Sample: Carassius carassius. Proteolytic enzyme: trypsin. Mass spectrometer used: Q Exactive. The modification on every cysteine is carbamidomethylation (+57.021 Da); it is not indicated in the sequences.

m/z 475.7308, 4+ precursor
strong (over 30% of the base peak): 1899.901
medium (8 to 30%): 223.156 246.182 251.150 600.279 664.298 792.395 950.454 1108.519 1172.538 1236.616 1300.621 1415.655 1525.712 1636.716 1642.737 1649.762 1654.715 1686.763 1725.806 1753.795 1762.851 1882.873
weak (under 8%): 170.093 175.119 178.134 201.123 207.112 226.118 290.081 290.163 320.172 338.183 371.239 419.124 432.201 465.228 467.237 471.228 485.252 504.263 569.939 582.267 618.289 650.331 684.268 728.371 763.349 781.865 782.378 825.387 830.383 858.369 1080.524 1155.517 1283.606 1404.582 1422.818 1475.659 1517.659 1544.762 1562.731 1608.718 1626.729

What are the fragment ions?
p = 1899.901; b13 = 1654.715; b2 = 251.150; y9 = 1172.538; a2 = 223.156; b5 = 600.279; y5 = 664.298; y2 = 246.182; b13-H2O = 1636.716; y6 = 792.395; y10 = 1300.621; y13 = 1649.762; b10 = 1236.616; p 2+ = 950.454; a14 = 1725.806; y14 = 1762.851; y11 = 1415.655; b14 = 1753.795; b9 = 1108.519; y7 2+ = 465.228; a9 = 1080.524; a13 = 1626.729; internal CEE = 419.124; p-H2O 4+ = 471.228; b4 = 485.252; b3 = 338.183; y13 2+ = 825.387; y9-NH3 = 1155.517; y10-NH3 = 1283.606; b6 = 728.371; y4 = 504.263; y12 = 1562.731; b4-H2O = 467.237; b3-H2O = 320.172; internal CE = 290.081; y12 2+ = 781.865; b5-H2O = 582.267; b12 2+ = 763.349; internal LS = 201.123

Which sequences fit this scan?
HLSFDKNEHKCEEVK
Assignment confidence: very strong
Could also be: none

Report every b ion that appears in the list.
b2, b3, b4, b5, b6, b9, b10, b12, b13 and b14.

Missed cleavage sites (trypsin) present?
Total missed: 2 (after K6 and K10).